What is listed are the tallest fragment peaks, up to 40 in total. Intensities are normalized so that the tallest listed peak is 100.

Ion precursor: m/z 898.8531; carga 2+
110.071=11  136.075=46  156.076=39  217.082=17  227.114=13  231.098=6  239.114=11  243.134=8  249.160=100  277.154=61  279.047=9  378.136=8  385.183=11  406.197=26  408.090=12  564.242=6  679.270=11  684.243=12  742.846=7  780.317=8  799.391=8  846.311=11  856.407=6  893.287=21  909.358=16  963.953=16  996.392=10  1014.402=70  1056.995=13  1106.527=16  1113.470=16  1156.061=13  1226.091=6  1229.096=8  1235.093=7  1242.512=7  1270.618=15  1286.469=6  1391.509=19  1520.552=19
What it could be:
- YLEC(+45.99)EVPAHEEDTES - fairly high, 90%
Molecular formula: C74H109N17O31S2
Share of listed intensity explained: 66%
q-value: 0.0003
Protein: Oncosphere protein (HPBE_LOCUS290, A0A183F2E3)
Residues: 114-128
Organism: Heligmosomoides polygyrus
Order taken from the database: Y1-L2, P7-A8, H9-S15
Ions assigned:
ion	m/z
Imm-H	110.071
Imm-Y	136.075
y2-H2O	217.082
internal-TE	231.098
internal-LE	243.134
a2	249.160
b2	277.154
internal-EC(+45.99)	279.047
b3	406.197
internal-EC(+45.99)E	408.090
internal-PAHEE	564.242
internal-PAHEED	679.270
b5	684.243
y7	846.311
y9-H2O	996.392
y9	1014.402
y10	1113.470
y11	1242.512
y12	1391.509
y13	1520.552

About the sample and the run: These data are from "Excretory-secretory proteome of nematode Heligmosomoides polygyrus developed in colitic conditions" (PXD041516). The sample was prepared from Heligmosomoides polygyrus bakeri. Experimental condition: material: excretory-secretory products; time: L4 stage (6 days post infection). The peptides come from proteins digested with trypsin. Data acquired on LTQ Orbitrap Elite.